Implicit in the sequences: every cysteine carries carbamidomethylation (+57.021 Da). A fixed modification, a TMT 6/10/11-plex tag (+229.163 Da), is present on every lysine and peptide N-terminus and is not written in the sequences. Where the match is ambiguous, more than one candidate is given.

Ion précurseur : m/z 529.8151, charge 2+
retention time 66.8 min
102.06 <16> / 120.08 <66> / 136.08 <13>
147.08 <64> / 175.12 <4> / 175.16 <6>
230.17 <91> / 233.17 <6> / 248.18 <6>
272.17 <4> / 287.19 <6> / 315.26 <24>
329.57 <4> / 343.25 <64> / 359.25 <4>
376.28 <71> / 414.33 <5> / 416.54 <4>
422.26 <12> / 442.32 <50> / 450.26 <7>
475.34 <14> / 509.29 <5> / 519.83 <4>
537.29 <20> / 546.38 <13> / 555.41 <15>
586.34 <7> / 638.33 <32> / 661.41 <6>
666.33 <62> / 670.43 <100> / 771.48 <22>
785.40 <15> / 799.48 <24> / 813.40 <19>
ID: LVLDELQ, 98%
Theoretical neutral mass: 1057.6222 Da | Precursor error: -6.2 ppm | Protein match: Phospholipase A-2-activating protein (plaa, Q7SXM2) | Position in protein: 792-798 | Organism: Danio rerio
Annotation:
ion	m/z
imm E	102.06
y1	147.08
intact tag	230.17
a1	315.26
b1	343.25
a2	414.33
b2	442.32
b3	555.41
b4	670.43
a5	771.48
b5	799.48

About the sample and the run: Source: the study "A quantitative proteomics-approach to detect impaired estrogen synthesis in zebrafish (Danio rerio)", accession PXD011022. Organism(s): Danio rerio. Recorded for this sample: material: testis; time: 21 days exposure. Proteins were cut into peptides with trypsin. Spectra were acquired on Q Exactive.